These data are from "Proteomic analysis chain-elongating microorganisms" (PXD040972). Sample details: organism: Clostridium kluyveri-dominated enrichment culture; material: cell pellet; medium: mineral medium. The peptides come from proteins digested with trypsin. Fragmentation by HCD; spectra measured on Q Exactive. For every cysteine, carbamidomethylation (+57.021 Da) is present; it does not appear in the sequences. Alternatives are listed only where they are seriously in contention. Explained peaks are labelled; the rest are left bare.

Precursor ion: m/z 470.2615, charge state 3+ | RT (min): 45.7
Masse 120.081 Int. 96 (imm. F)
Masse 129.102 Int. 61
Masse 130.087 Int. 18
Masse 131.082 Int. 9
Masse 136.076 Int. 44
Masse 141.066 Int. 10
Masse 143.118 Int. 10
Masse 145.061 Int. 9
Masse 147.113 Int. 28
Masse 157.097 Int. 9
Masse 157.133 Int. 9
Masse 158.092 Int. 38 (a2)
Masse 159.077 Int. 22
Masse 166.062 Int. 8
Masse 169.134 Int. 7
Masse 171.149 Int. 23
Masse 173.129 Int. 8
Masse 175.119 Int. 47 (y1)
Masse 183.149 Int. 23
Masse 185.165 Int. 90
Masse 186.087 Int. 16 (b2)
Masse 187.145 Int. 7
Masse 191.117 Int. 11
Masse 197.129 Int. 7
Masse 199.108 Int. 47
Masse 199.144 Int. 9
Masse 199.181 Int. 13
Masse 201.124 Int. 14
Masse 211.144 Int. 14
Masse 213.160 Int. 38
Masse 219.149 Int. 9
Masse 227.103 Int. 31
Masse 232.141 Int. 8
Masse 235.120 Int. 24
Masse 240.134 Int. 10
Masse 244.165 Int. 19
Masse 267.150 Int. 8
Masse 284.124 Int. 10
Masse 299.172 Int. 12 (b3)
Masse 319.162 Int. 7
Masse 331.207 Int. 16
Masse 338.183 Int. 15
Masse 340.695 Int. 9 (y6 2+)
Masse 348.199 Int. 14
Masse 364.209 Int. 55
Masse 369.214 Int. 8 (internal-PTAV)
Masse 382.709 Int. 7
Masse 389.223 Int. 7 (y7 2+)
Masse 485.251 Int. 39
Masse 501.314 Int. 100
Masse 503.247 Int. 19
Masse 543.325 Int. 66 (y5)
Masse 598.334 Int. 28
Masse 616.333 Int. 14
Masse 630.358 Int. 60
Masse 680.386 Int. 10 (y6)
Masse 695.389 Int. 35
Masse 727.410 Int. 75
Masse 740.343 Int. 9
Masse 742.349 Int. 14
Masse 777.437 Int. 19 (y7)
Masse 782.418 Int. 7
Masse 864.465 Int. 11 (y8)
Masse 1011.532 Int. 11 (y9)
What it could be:
  NAIVFSPHPTAVR: 0.99
PTMs: none
Elemental formula: C64H101N19O17
Calculated mass: 1407.7623 Da
Backbone bonds with an ion: 8 of 12
Neutral mass: 1407.763 Da
Order not shown by the fragments: N1-A2, P9-V12